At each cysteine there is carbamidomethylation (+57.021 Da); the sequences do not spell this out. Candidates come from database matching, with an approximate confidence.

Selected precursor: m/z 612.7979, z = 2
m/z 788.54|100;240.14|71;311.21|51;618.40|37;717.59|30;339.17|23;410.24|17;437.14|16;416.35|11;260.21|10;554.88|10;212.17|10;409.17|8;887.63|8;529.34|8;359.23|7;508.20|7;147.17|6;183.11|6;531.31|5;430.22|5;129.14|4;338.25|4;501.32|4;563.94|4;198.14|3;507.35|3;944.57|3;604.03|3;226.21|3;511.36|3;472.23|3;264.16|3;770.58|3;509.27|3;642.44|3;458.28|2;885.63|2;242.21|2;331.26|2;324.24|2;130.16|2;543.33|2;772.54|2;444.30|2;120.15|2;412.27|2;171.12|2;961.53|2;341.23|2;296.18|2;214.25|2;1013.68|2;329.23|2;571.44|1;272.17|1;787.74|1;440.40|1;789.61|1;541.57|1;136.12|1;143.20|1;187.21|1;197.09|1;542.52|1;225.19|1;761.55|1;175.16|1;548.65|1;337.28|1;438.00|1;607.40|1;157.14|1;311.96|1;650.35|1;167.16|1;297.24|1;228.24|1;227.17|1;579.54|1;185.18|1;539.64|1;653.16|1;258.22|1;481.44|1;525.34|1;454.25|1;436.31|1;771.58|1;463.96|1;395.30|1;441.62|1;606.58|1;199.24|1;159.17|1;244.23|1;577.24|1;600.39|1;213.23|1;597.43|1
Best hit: S(ph)IGVGETEPKK
Certainty: 0.98
Monoisotopic mass: 1223.5799 Da | Mass error: +1.1 ppm | Share of listed intensity explained: 47% | Bonds covered: 6 of 10 | Neutral mass: 1223.581 Da | Order not fixed by the main ion series: G5-T7, E8-K10
Peak assignments: y7 788.54; b3-H3PO4 240.14; b4-H3PO4 339.17; b4 437.14; a4 409.17; y8 887.63; y10++ 529.34; y1 147.17; b2-H3PO4 183.11; y1-H2O 129.14; b3 338.25; y4 501.32; y9 944.57; prec-H2O++ 604.03; y7-H2O 770.58; y8++ 444.30; y7 isotope 789.61; b4 isotope 438.00; y7-H2O isotope 771.58

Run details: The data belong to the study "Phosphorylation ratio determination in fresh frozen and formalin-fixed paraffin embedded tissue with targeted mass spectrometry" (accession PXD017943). Species: Homo sapiens. Recorded for this sample: material: formalin-fixed paraffin-embedded brain tissue; clinical group: glioblastoma multiforme. Instrument used: Orbitrap Fusion Lumos. Fragments were measured at unit resolution, so match them within 0.5 m/z.